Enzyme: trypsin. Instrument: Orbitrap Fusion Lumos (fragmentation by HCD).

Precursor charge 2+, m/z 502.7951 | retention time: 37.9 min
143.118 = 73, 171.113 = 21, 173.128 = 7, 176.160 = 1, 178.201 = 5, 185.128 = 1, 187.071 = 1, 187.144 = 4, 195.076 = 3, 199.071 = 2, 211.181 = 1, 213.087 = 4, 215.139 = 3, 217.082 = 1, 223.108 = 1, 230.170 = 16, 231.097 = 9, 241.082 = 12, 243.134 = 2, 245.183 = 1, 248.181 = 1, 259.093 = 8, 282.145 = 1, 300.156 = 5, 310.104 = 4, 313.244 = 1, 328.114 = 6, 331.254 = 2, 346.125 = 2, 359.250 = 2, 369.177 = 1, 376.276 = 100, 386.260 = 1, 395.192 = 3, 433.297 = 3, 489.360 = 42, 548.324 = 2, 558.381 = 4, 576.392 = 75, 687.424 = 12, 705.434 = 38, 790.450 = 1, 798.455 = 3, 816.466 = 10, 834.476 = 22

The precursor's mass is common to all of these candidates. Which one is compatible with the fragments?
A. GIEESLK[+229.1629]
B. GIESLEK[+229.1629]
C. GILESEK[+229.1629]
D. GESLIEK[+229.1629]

GIEESLK[+229.1629], option A.

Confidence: 99%
Peak labels: 143.118 a2, 171.113 b2, 199.071 int. ES-H2O, 215.139 int. IE-CO, 217.082 int. ES, 230.170 whole tag, 231.097 int. EE-CO, 241.082 int. EE-H2O, 243.134 int. IE, 259.093 int. EE, 282.145 b3-H2O, 300.156 b3, 328.114 int. EES-H2O, 346.125 int. EES, 359.250 y1-NH3, 376.276 y1, 489.360 y2, 558.381 y3-H2O, 576.392 y3, 687.424 y4-H2O, 705.434 y4, 816.466 y5-H2O, 834.476 y5